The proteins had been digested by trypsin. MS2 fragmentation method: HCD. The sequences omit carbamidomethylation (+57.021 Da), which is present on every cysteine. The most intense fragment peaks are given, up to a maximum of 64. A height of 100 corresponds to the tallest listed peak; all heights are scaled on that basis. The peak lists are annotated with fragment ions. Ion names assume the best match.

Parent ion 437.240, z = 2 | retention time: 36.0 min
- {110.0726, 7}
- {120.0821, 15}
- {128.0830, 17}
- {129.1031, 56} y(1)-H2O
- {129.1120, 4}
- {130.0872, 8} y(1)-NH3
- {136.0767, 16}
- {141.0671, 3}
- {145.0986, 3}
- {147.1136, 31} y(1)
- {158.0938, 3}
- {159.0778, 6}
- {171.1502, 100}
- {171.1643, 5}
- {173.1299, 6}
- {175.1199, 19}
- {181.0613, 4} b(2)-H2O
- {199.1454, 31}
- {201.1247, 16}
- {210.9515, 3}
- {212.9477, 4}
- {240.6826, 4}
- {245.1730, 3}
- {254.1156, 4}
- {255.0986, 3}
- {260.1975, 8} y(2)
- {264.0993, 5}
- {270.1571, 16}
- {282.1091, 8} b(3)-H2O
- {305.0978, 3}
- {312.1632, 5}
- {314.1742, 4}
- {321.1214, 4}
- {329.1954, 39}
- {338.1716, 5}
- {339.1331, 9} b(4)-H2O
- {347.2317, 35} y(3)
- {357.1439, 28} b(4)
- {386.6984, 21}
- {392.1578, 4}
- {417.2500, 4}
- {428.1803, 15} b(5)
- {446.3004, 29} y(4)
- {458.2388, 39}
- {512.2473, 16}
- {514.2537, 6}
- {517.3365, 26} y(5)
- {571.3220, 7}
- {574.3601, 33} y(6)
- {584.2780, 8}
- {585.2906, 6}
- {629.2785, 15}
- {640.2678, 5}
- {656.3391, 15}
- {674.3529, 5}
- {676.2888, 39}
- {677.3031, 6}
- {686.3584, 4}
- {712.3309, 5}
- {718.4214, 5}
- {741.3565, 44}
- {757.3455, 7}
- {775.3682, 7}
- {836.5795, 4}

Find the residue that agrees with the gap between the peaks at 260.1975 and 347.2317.
The gap is 87.0342, which matches serine (S), residue mass 87.0320.

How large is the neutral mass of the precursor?
872.465 Da; that is (m/z − 1.00728) times 2.

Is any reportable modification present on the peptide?
Yes, modified as follows: cyclisation to pyroglutamate on the N-terminus.

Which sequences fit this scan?
(pyro)-QSTGAVSLK (99%)

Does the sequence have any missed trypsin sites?
No.